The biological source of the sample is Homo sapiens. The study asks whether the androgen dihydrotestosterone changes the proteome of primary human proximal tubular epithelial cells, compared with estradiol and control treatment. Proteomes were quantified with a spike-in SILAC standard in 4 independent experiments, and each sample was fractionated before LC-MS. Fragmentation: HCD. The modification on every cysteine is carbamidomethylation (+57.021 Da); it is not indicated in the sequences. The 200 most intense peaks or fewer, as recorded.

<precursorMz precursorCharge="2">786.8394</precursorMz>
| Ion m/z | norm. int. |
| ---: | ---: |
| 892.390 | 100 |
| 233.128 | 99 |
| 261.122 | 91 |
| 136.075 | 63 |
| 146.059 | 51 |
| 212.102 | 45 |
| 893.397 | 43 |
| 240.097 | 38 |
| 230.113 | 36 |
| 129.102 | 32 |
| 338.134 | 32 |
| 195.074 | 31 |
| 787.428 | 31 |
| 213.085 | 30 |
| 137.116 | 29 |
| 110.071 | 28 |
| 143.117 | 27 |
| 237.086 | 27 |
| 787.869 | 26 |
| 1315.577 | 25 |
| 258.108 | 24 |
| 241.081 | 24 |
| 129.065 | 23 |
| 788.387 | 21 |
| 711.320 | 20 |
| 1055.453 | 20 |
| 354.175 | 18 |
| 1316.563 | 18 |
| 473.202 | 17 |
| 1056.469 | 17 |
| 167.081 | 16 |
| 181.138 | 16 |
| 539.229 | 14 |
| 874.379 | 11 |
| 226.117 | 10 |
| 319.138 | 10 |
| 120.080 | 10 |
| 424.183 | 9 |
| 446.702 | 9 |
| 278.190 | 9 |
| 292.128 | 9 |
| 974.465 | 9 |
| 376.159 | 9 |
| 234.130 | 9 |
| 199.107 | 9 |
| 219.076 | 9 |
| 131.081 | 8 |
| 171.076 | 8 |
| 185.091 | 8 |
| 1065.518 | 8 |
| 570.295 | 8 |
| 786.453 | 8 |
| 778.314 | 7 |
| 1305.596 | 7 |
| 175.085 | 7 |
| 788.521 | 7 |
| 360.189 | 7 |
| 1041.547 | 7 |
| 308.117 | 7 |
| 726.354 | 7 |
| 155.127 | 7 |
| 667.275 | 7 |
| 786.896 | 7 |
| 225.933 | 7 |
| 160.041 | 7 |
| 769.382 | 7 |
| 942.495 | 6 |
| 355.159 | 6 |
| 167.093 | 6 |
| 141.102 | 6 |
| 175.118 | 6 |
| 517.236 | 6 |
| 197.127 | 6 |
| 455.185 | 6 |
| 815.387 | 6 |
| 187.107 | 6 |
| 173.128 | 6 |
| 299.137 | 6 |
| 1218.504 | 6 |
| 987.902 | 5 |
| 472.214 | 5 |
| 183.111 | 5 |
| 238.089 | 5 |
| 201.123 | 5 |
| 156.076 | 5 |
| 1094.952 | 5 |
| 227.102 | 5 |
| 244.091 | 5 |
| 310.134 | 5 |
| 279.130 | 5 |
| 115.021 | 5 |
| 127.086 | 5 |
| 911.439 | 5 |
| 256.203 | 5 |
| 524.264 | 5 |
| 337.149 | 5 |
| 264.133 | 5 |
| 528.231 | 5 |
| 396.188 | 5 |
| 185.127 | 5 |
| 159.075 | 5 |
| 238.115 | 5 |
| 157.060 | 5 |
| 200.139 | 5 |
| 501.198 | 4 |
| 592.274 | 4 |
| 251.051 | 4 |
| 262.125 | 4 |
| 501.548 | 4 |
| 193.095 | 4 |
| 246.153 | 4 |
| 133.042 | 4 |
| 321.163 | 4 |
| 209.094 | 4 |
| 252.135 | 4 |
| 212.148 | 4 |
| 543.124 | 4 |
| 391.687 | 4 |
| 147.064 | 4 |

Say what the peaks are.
{"319.138": "y2+ +HY", "376.159": "y3+ +G", "539.229": "y4+ +Y", "667.275": "y5+ +Q", "892.390": "y7+ +PQ", "446.702": "y7++", "1055.453": "y8+ +Y", "528.231": "y8++", "1218.504": "y9+ +Y", "1315.577": "y10+ +P", "258.108": "b2+ +QE", "355.159": "b3+ +P", "240.097": "b2-H2O+", "241.081": "b2-NH3+", "337.149": "b3-H2O+", "338.134": "b3-NH3+", "501.198": "b4-NH3+", "230.113": "a2+", "778.314": "precursor-NH3++", "354.175": "int. PQQ", "424.183": "int. PYY", "517.236": "int. YPQQ", "711.320": "int. PQQYGH", "110.071": "immonium H", "136.075": "immonium Y", "893.397": "y7+ isotope"}

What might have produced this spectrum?
QEPYYPQQYGHY
Conf.: almost certain

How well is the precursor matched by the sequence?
-2.5 ppm, based on a calculated m/z of 786.8413.

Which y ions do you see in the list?
y2, y3, y4, y5, y7, y8, y9 and y10.

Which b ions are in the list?
b2 and b3.